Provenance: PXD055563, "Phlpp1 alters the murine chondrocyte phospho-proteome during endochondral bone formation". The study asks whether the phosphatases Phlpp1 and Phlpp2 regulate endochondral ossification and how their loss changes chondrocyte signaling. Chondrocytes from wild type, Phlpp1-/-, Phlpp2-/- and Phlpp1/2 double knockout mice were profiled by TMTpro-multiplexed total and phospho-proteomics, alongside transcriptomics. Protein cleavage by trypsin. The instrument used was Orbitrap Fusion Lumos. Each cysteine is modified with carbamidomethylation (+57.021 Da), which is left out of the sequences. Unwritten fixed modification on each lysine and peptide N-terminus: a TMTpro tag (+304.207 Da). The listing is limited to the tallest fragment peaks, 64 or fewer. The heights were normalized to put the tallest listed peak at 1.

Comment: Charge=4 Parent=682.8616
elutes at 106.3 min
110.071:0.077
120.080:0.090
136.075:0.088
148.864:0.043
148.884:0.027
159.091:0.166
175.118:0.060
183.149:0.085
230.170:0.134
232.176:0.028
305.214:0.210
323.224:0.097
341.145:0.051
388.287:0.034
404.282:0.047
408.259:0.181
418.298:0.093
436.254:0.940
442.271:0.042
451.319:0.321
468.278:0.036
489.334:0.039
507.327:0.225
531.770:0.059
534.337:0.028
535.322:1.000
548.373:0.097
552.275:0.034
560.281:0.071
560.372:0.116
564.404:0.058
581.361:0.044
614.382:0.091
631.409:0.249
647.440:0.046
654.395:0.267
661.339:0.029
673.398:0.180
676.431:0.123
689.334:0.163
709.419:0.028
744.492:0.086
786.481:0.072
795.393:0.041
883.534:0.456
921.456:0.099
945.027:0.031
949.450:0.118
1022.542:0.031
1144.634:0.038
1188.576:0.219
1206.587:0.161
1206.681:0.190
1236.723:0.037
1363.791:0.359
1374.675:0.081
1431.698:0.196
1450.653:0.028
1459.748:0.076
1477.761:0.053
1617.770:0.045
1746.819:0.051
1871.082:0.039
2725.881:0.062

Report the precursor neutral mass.
That works out to 2727.417 Da: (m/z − 1.00728) × 4.

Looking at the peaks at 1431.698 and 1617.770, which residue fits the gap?
The two peaks differ by 186.072; this matches tryptophan (W), residue mass 186.079.

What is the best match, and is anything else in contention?
SCHPYLGSPAGWEVPIGSLIQR, probability 0.99

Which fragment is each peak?
175.118 = y1+, 673.398 = y6+, 786.481 = y7+, 883.534 = y8+, 442.271 = y8++, 552.275 = b2+, 689.334 = b3+, 949.450 = b5+, 531.770 = b6++, 560.281 = b7++, 1206.587 = b8+, 1374.675 = b10+, 1431.698 = b11+, 1617.770 = b12+, 1746.819 = b13+, 1188.576 = b8-H2O+, 661.339 = a3+, 921.456 = a5+, 468.278 = internal PIGSL, 581.361 = internal PIGSLI, 110.071 = H immonium, 136.075 = Y immonium, 159.091 = W immonium, 305.214 = intact tag

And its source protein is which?
Melanotransferrin (Meltf, Q9R0R1), residues 475 to 496.